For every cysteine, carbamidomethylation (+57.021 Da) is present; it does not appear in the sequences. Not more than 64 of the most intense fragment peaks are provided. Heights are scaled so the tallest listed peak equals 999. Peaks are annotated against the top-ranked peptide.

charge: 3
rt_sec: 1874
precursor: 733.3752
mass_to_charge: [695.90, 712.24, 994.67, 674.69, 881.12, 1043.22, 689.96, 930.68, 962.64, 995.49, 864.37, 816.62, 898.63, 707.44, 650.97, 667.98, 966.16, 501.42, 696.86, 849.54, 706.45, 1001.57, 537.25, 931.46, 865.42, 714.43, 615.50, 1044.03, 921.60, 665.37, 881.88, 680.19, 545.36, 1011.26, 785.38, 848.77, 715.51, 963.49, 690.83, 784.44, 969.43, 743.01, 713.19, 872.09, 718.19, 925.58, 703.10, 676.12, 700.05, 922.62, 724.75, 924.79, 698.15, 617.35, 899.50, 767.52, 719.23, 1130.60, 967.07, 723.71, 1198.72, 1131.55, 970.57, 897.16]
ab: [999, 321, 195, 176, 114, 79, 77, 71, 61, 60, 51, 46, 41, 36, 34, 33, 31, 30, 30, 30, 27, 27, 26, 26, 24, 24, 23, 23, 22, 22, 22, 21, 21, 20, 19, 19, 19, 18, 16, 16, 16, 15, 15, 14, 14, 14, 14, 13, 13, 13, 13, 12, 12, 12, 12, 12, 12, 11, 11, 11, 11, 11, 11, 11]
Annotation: 501.42 -> y8(2+) | 537.25 -> y4 | 615.50 -> y10(2+) | 650.97 -> y11(2+) | 665.37 -> y5 | 667.98 -> b13(2+) | 695.90 -> y19(3+) | 707.44 -> y12(2+) | 714.43 -> b7 | 816.62 -> y14(2+) | 864.37 -> y7 | 865.42 -> y7+i | 881.12 -> y15(2+) | 898.63 -> b9 | 899.50 -> b9+i | 930.68 -> y16(2+) | 966.16 -> y17(2+) | 994.67 -> y18(2+) | 1001.57 -> y8 | 1043.22 -> y19(2+)
Best candidate: IPGAVEM[+15.9949]AIAVEHQAQYQAR
Conf.: confident, 99%
Modifications: oxidation on M7; Chemical formula: C95H152N28O30S; Calculated mass: 2197.0950 Da; Error: +4.0 ppm; Cleavages seen: 14 of 19; Residues the ladder does not order: V11-E12, Q14-A15, Y17-R20

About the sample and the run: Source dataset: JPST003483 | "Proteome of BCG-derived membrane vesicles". The sample is from Mycobacterium tuberculosis variant bovis BCG. Sample conditions: strain: BCG; material: membrane vesicles; extract: SDS-PAGE in-gel tryptic digest. Digestion of the proteins employed trypsin. The mass spectrometer used for acquisition was LTQ Orbitrap Velos Pro. Fragment masses are of low resolution, good to about 0.5 m/z.